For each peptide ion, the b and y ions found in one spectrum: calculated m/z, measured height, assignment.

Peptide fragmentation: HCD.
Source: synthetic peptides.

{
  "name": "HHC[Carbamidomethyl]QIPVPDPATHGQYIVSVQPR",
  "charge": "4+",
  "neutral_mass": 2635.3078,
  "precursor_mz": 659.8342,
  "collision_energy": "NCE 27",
  "mz_values": [175.119,272.172,275.125,282.111,338.653,387.179,400.230,436.713,499.299,518.279,563.214,586.331,588.972,642.346,654.346,676.298,685.399,776.915,834.429,872.420,882.955,932.489,981.016,1146.627],
  "intensity_values": [1,2,4,10,25,36,4,15,1,2,16,8,27,6,10,44,9,46,8,18,100,5,21,3],
  "ion": ["y1","y2","b2","b4^2+","b5^2+","b6^2+","y3","b7^2+","y4","y14^3+","b4","y5","y16^3+","y11^2+","y18^3+","b5","y6","y14^2+","y15^2+","b7","y16^2+","y17^2+","y18^2+","y10"]
}

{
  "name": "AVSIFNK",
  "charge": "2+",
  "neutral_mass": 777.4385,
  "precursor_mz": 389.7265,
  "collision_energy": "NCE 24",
  "mz_values": [147.113,171.113,258.145,261.156,261.158,304.674,354.208,371.229,408.224,521.308,608.340,707.409],
  "intensity_values": [4,30,5,12,12,1,2,1,29,8,100,4],
  "ion": ["y1","b2","b3","y2","y4^2+","y5^2+","y6^2+","b4","y3","y4","y5","y6"]
}

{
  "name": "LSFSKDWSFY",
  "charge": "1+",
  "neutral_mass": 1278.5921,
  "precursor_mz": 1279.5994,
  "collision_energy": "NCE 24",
  "mz_values": [201.123,329.150,348.192,435.224,563.319,678.346,845.383,864.425,932.415,951.457,1079.483,1098.526,1166.515],
  "intensity_values": [1,1,2,12,20,52,15,81,15,63,12,100,4],
  "ion": ["b2","y2","b3","b4","b5","b6","y6","b7","y7","b8","y8","b9","y9"]
}

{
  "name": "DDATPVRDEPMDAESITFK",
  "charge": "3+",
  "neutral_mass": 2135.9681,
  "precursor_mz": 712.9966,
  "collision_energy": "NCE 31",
  "mz_values": [147.113,231.061,294.181,302.098,395.229,403.146,455.729,508.313,548.749,569.776,595.345,614.269,724.388,795.425,819.396,867.922,870.395,910.452,918.446,953.964,999.438,1011.478,1041.492,1138.545,1227.531],
  "intensity_values": [9,41,11,28,17,14,1,3,1,6,11,4,9,15,3,100,1,22,18,17,13,1,8,7,3],
  "ion": ["y1","b2","y2","b3","y3","b4","y8^2+","y4","b10^2+","y10^2+","y5","b11^2+","y6","y7","y14^2+","y15^2+","b8","y8","y16^2+","y17^2+","b9","y18^2+","y9","y10","b11"]
}

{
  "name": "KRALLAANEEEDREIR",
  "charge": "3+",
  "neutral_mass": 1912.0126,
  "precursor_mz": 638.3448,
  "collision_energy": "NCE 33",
  "mz_values": [175.119,209.126,285.203,287.177,288.203,327.227,344.690,356.240,362.745,409.212,417.246,419.767,469.325,473.733,484.288,538.254,548.809,573.347,582.409,595.276,613.330,630.794,653.446,666.313,688.374,722.855,724.483,748.894,779.397,813.416,814.916,817.416,838.526,869.958,967.568,1096.611,1225.654,1340.680],
  "intensity_values": [69,3,10,77,100,5,27,3,5,17,8,6,3,29,3,4,3,3,5,3,2,5,9,11,2,11,9,15,12,54,45,2,4,10,7,3,3,4],
  "ion": ["y1","y3^2+","b2","y4^2+","y2","b6^2+","y5^2+","b3","b7^2+","y6^2+","y3","b8^2+","b4","y7^2+","b9^2+","y8^2+","b10^2+","y4","b5","y9^2+","b11^2+","y10^2+","b6","y11^2+","y5","y12^2+","b7","b13^2+","y13^2+","b14^2+","y14^2+","y6","b8","b15^2+","b9","b10","b11","b12"]
}

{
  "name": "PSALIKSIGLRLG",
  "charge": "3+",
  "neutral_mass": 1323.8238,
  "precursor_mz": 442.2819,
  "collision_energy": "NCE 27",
  "mz_values": [185.092,189.123,256.129,305.700,314.711,345.224,349.216,358.227,369.213,405.758,422.274,458.309,478.816,482.297,515.330,535.358,568.861,570.877,610.392,614.393,628.414,697.424,715.446,843.541,956.625,1069.709],
  "intensity_values": [14,1,15,2,3,4,13,2,40,4,15,7,11,17,85,11,1,38,5,100,26,8,59,15,4,1],
  "ion": ["b2","y2","b3","b6^2+","y6^2+","y3","b7^2+","y7^2+","b4","b8^2+","y8^2+","y4","y9^2+","b5","y5","y10^2+","b11^2+","y11^2+","b6","y12^2+","y6","b7","y7","y8","y9","y10"]
}

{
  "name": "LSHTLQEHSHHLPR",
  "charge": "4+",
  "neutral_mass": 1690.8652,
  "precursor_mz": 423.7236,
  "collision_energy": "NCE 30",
  "mz_values": [175.119,193.132,201.123,261.661,272.172,295.160,330.190,338.182,385.256,418.555,436.546,439.230,442.236,452.237,474.241,497.924,506.757,522.315,526.934,552.314,570.786,585.786,627.329,654.316,659.374,677.852,680.373,746.406,809.415,1012.507],
  "intensity_values": [13,3,12,72,80,8,10,11,41,5,10,9,35,22,4,83,27,25,100,6,22,18,22,11,10,61,4,10,4,3],
  "ion": ["y1","y3^2+","b2","y4^2+","y2","y7^3+","y5^2+","b3","y3","y10^3+","b11^3+","b4","y7^2+","y11^3+","b12^3+","y12^3+","y8^2+","y4","y13^3+","b5","y9^2+","b10^2+","y10^2+","b11^2+","y5","y11^2+","b6","y6","b7","y8"]
}

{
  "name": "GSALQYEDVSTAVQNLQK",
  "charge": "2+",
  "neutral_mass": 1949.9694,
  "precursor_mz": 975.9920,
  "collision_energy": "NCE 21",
  "mz_values": [147.113,275.171,329.182,457.241,502.298,620.304,630.357,729.425,749.346,800.462,811.905,864.373,868.447,901.510,963.442,988.542,1050.474,1087.611,1202.638,1321.627,1331.680,1494.743,1622.802],
  "intensity_values": [14,19,19,25,20,18,34,28,17,21,15,13,11,25,43,100,17,15,36,13,52,48,12],
  "ion": ["y1","y2","b4","b5","y4","b6","y5","y6","b7","y7","y14^2+","b8","y15^2+","y8","b9","y9","b10","y10","y11","b13","y12","y13","y14"]
}

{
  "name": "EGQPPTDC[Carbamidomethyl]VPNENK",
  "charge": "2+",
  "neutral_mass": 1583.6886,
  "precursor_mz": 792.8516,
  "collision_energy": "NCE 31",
  "mz_values": [147.113,261.156,315.130,390.198,412.183,587.264,601.294,635.790,700.362,860.393,975.420,984.409,1076.468,1173.521,1270.573],
  "intensity_values": [3,10,8,4,3,9,43,100,2,8,5,2,5,14,26],
  "ion": ["y1","y2","b3","y3","b4","y10^2+","y5","y11^2+","y6","y7","y8","b9","y9","y10","y11"]
}

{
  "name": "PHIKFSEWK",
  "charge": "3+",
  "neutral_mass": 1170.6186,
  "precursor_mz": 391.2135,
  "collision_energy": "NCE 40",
  "mz_values": [118.063,147.113,235.119,238.653,275.137,312.187,333.192,348.203,412.719,462.235,476.298,537.790,549.267,696.335,824.430,937.514],
  "intensity_values": [1,24,100,1,1,1,40,10,1,4,1,1,14,8,5,1],
  "ion": ["b2^2+","y1","b2","b4^2+","y4^2+","b5^2+","y2","b3","y6^2+","y3","b4","y8^2+","y4","y5","y6","y7"]
}

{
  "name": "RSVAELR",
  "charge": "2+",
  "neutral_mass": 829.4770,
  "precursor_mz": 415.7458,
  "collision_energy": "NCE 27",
  "mz_values": [175.119,288.203,414.246,543.289,656.373,674.383],
  "intensity_values": [38,100,5,90,12,28],
  "ion": ["y1","y2","b4","b5","b6","y6"]
}

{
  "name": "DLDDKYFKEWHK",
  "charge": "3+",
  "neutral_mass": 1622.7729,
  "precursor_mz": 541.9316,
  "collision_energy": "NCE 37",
  "mz_values": [147.113,229.118,284.172,300.150,344.145,364.198,437.732,459.172,470.251,519.264,577.772,583.311,587.267,599.294,640.825,698.338,727.389,739.341,750.330,754.880,874.457,897.399,1037.520,1154.536,1165.615],
  "intensity_values": [58,75,100,2,16,4,6,10,62,21,1,37,4,61,30,53,46,2,14,4,55,2,48,1,2],
  "ion": ["y1","b2","y2","y4^2+","b3","y5^2+","y6^2+","b4","y3","y7^2+","b9^2+","y8^2+","b5","y4","y9^2+","y10^2+","y5","b11^2+","b6","y11^2+","y6","b7","y7","b9","y8"]
}